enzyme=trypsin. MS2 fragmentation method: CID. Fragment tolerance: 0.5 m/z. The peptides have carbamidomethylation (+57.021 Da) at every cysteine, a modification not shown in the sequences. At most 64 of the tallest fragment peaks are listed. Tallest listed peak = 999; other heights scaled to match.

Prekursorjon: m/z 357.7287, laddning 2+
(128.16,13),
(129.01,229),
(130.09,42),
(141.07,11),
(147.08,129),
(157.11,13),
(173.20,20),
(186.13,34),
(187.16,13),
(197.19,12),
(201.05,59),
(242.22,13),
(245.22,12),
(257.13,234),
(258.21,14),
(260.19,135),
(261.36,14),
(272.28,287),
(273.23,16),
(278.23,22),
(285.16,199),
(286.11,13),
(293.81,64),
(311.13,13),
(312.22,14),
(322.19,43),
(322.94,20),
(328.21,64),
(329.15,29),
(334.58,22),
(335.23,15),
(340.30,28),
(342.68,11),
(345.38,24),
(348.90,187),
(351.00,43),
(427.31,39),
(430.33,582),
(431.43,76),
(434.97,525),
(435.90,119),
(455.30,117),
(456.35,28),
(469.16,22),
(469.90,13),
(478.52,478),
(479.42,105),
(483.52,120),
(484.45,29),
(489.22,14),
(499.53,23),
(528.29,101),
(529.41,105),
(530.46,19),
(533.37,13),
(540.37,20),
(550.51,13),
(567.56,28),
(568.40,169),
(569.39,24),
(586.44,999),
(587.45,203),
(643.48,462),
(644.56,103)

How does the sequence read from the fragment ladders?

The precursor sits at m/z 357.7287 with charge 2+, so the neutral mass is 713.443 Da.

y-ion ladder, read starting at the C-terminus, from H2O plus a proton (19.018):
y1 147.08: +128.06 = K/Q
y2 260.19: +113.11 = L/I
y4 430.33: +170.14 = a mass that would fit A + V, or G + L/I
y5 529.41: +99.08 = V
y6 586.44: +57.03 = G
y7 643.48: +57.04 = G
Beyond the last y ion, up to the whole peptide (MH+): 70.97 = A

Stepping through the b ions from the N-terminus, beginning from a proton (1.007):
b(n) 129.01: +128.00 = a mass that would fit K/Q, or A + G
b(n) 186.13: +57.12 = G
b(n) 285.16: +99.03 = V
b(n) 455.30: +170.14 = a mass that would fit A + V, or G + L/I
b(n) 568.40: +113.10 = L/I
Delta mass, final b ion to full peptide (MH+ minus water): 128.04 = K/Q

So far the sequence reads AGGV{170.14}L(K/Q), with masses in place of the unread parts. Leu and Ile weigh the same, so both are written L.

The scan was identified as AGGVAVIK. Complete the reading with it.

AV accounts for the 170.14 gap (calc. 170.106).
Calculated mass 713.444 Da; observed 713.443 Da.

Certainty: firm
Matched peaks: 147.08 [y1] | 260.19 [y2] | 430.33 [y4] | 529.41 [y5] | 586.44 [y6] | 293.81 [y6++] | 643.48 [y7] | 129.01 [b2] | 186.13 [b3] | 285.16 [b4] | 455.30 [b6] | 568.40 [b7] | 328.21 [a5] | 427.31 [a6] | 540.37 [a7] | 348.90 [parent-H2O++] | 431.43 [y4 13C] | 456.35 [b6 13C] | 530.46 [y5 13C] | 587.45 [y6 13C] | 644.56 [y7 13C]